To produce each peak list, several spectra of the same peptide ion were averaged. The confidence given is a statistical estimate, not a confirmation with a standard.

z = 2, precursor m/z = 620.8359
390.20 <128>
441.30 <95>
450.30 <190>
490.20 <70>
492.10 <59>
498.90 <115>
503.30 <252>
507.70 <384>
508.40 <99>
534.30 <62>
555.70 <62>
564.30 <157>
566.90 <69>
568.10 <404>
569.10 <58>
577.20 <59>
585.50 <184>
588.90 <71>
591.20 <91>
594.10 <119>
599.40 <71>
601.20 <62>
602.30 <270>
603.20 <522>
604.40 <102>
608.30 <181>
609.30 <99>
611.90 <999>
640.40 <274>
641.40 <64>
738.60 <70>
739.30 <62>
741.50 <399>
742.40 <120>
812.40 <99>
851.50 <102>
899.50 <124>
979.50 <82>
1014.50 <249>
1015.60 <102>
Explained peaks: 390.20 [y3] | 503.30 [y4] | 640.40 [y5] | 741.50 [y6] | 812.40 [y7] | 899.50 [y8] | 450.30 [y8(2+)] | 1014.50 [y9] | 507.70 [y9(2+)] | 564.30 [y10(2+)] | 601.20 [b6] | 851.50 [b8] | 979.50 [b9] | 498.90 [y9-18(2+)] | 611.90 [precursor-18(2+)] | 641.40 [y5 M+1] | 742.40 [y6 M+1] | 1015.60 [y9 M+1]
Hits:
#1 LLDSATHLQSR [near certain, 99%]
Elemental formula: C52H89N17O18; Monoisotopic mass: 1239.6571 Da; Share of listed intensity explained: 58%; Bond coverage: 9 of 10; Protein: Large ribosomal subunit protein mL46 (mrpl17, O94398)

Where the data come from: The sample originates from Schizosaccharomyces pombe. Precursor fragmentation: CID. Low-resolution MS/MS; allow 0.5 m/z on fragment masses.